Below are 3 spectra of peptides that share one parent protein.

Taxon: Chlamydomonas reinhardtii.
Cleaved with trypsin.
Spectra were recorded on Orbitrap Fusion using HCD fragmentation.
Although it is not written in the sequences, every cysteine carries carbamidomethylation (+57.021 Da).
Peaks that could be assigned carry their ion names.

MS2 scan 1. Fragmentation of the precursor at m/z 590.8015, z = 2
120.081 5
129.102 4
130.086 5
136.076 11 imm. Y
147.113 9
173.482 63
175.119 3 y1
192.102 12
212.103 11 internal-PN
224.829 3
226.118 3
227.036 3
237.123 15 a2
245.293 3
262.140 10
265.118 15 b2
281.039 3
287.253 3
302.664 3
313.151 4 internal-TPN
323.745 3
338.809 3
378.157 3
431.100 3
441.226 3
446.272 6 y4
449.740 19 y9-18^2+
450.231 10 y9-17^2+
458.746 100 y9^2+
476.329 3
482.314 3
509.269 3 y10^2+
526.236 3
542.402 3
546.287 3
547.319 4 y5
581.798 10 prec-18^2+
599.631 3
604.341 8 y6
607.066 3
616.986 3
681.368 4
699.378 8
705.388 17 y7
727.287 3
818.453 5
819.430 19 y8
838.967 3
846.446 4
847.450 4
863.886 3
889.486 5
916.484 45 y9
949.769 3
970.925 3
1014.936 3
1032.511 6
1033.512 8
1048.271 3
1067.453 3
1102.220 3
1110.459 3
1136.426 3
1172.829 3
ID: YTPNTGTSALR [0.99]

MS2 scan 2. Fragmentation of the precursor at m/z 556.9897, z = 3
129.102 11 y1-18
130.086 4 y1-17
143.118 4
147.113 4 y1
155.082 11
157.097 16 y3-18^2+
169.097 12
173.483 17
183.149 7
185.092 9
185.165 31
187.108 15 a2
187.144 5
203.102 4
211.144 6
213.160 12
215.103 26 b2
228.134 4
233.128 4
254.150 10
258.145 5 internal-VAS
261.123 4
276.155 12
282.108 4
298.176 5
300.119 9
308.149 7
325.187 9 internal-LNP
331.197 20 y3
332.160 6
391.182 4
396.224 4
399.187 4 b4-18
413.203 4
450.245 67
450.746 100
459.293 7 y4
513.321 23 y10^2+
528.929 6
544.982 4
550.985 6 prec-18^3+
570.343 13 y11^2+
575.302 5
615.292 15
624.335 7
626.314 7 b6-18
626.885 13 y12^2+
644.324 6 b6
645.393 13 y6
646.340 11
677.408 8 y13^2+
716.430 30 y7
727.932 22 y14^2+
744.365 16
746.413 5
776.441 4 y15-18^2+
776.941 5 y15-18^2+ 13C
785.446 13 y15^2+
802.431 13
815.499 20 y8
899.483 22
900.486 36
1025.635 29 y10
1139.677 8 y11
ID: VDTTLNPLVASVKPSK [0.99]
Likely co-fragmented peptide: VLPGVAALDEK/2 at m/z 556.32, with 213.160 [b2], 276.155 [y2], 391.182 [y3], 575.302 [y5], 646.340 [y6], 802.431 [y8], 899.483 [y9]

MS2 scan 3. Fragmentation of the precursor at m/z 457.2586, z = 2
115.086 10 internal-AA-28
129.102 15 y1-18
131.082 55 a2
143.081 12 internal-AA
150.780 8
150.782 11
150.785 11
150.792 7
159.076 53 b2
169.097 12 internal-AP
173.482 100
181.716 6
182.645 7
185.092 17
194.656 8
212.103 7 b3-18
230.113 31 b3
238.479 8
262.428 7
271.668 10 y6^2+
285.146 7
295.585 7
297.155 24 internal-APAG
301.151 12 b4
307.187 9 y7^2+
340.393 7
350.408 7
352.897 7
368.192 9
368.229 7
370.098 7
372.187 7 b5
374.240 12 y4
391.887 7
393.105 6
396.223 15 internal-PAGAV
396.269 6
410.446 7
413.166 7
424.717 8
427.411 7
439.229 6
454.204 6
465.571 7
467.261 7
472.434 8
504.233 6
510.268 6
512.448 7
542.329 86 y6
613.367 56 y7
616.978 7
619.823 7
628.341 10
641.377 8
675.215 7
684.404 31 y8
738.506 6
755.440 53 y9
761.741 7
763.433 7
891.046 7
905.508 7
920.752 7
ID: SAAAAPAGAVK [0.99]

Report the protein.
Aminotransferase class I/classII large domain-containing protein (CHLRE_02g147302v5, A0A2K3E3U1).

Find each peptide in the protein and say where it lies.
SAAAAPAGAVK (2-12), VDTTLNPLVASVKPSK (13-28), YTPNTGTSALR (77-87).

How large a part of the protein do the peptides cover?
38/425 residues (9%).